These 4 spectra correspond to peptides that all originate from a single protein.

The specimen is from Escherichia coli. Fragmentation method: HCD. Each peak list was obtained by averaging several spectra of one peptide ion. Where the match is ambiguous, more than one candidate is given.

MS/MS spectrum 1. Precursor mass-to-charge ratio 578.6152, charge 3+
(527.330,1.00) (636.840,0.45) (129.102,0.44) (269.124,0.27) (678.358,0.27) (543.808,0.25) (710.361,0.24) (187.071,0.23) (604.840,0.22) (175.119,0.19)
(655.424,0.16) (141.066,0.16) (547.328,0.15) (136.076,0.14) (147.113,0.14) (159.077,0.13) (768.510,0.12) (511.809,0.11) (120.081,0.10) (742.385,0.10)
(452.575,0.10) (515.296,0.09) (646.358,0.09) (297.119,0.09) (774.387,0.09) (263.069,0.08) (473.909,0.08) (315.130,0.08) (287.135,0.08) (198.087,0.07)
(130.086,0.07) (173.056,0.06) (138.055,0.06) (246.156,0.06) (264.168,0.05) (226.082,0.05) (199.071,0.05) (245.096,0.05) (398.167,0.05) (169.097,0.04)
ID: ADGAM(ox)DAGNM(ox)LKPALAR (99%)
Explained peaks: 175.119: y1, 246.156: y2, 527.330: y5, 264.168: y5^2, 655.424: y6, 768.510: y7, 515.296: y9^2, 543.808: y10^2, 636.840: y12^2, 710.361: y13^2, 774.387: y15^2, 187.071: b2, 315.130: b4, 511.809: y10-CH4SO^2, 604.840: y12-CH4SO^2, 678.358: y13-CH4SO^2, 742.385: y15-CH4SO^2, 226.082: b3-H2O, 297.119: b4-H2O, 398.167: b5-CH4SO, 159.077: a2, 287.135: a4, 169.097: int. PA, 173.056: int. DG, 263.069: int. M(ox)D

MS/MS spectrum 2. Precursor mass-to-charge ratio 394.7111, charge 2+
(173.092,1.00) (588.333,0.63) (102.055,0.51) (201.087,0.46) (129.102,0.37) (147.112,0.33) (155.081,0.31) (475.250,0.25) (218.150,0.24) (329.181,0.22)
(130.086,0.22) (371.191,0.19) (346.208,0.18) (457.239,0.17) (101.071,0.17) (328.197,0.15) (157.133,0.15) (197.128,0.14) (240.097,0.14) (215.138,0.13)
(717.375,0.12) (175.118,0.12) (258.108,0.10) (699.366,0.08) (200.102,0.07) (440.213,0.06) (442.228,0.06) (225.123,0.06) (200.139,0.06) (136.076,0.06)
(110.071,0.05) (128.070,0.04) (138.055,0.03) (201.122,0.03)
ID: AELEQAK (99%)
Explained peaks: 147.112: y1, 218.150: y2, 346.208: y3, 475.250: y4, 588.333: y5, 717.375: y6, 201.087: b2, 129.102: y1-H2O, 130.086: y1-NH3, 200.139: y2-H2O, 201.122: y2-NH3, 328.197: y3-H2O, 329.181: y3-NH3, 457.239: y4-H2O, 699.366: y6-H2O, 173.092: a2, 200.102: int. QA, 240.097: int. EQ-H2O, 258.108: int. EQ, 371.191: int. LEQ, 442.228: int. LEQA, 101.071: imm. Q, 102.055: imm. E

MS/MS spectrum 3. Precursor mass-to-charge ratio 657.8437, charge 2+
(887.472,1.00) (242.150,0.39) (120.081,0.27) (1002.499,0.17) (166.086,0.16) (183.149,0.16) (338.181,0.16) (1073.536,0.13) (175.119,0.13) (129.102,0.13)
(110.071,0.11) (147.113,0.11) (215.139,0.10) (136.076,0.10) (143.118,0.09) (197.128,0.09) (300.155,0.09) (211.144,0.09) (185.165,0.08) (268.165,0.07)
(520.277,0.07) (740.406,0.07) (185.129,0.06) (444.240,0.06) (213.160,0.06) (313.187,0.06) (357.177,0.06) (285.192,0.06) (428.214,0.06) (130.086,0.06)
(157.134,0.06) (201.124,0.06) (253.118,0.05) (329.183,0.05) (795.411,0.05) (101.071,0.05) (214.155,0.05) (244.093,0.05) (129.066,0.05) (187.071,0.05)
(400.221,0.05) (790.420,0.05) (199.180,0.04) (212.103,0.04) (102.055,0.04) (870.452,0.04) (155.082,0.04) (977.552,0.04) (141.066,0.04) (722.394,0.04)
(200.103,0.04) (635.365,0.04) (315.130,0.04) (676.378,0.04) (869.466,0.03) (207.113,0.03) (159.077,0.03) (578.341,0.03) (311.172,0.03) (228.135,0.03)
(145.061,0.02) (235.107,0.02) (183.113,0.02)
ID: AGLADPNRPIGSF (99%)
Explained peaks: 166.086: y1, 253.118: y2, 520.277: y5, 676.378: y6, 790.420: y7, 887.472: y8, 444.240: y8^2, 1002.499: y9, 1073.536: y10, 129.066: b2, 242.150: b3, 313.187: b4, 428.214: b5, 795.411: b8, 235.107: y2-H2O, 869.466: y8-H2O, 870.452: y8-NH3, 101.071: a2, 214.155: a3, 285.192: a4, 400.221: a5, 145.061: int. GS, 157.134: int. LA-CO, 159.077: int. AD-CO, 183.149: int. PI-CO, 185.129: int. LA, 187.071: int. AD, 211.144: int. PI, 212.103: int. PN, 268.165: int. PIG, 300.155: int. LAD, 357.177: int. GLAD, 578.341: int. PNRPI, 635.365: int. PNRPIG, 120.081: imm. F

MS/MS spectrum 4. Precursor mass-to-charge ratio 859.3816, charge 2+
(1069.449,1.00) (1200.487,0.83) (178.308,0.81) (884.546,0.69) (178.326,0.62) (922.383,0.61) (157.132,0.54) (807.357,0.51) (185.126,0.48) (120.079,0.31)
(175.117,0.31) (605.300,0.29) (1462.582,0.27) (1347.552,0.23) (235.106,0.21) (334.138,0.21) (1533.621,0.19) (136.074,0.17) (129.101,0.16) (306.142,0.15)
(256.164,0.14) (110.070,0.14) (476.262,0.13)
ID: ALAN(deam)FMFDSDEAMVR (99%)
Explained peaks: 175.117: y1, 476.262: y4, 605.300: y5, 807.357: y7, 922.383: y8, 1069.449: y9, 1200.487: y10, 1347.552: y11, 1462.582: y12, 1533.621: y13, 185.126: b2, 256.164: b3, 157.132: a2, 334.138: int. AN(deam)F, 120.079: imm. F

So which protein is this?
Chaperone protein ClpB (clpB, P63284).

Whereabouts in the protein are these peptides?
ADGAMDAGNMLKPALAR (289-305), AELEQAK (477-483), AGLADPNRPIGSF (589-601), ALANFMFDSDEAMVR (617-631).

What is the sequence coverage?
52 of the 857 residues, or 6%.